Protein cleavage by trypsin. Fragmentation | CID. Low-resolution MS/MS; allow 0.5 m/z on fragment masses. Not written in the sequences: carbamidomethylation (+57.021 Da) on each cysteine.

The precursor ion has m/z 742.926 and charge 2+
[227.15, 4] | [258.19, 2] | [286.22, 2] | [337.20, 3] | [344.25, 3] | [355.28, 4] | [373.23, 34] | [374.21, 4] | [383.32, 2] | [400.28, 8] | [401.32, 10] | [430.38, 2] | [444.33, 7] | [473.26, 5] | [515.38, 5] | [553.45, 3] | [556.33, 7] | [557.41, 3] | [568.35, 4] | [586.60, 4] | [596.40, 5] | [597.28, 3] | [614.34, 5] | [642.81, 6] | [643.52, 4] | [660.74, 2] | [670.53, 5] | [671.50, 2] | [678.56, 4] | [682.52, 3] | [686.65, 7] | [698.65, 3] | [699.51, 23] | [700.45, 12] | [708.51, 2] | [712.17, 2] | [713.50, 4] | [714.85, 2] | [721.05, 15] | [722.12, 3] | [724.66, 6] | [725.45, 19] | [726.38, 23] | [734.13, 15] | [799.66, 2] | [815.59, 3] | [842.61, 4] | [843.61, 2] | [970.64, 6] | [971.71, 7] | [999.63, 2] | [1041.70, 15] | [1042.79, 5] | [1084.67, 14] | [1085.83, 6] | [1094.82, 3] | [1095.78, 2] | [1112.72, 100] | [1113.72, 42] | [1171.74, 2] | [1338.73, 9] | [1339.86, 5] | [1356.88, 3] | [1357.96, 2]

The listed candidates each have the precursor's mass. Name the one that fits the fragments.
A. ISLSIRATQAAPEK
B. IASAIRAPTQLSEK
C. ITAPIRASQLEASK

A; ISLSIRATQAAPEK. Matching b and y ions: 19 for A, 4 for B and 4 for C.

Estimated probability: 99%
Explained peaks: 1112.72 is b11, 1113.72 is b11 13C, 373.23 is y3, 726.38 is y7-H2O, 1041.70 is b10, 734.13 is parent-H2O++, 1084.67 is y10, 401.32 is b4, 1338.73 is b13, 686.65 is y13++, 971.71 is y9, 444.33 is y4, 1085.83 is y10 13C, 970.64 is b9, 515.38 is y5, 1042.79 is b10 13C, 670.53 is b6, 1339.86 is b13 13C, 586.60 is y11++, 842.61 is b8, 374.21 is y3 13C, 713.50 is a7, 355.28 is y3-H2O, 1094.82 is b11-H2O, 815.59 is y8, 1171.74 is y11, 286.22 is a3, 383.32 is b4-H2O, 671.50 is b6 13C, 258.19 is y2-H2O, 843.61 is b8 13C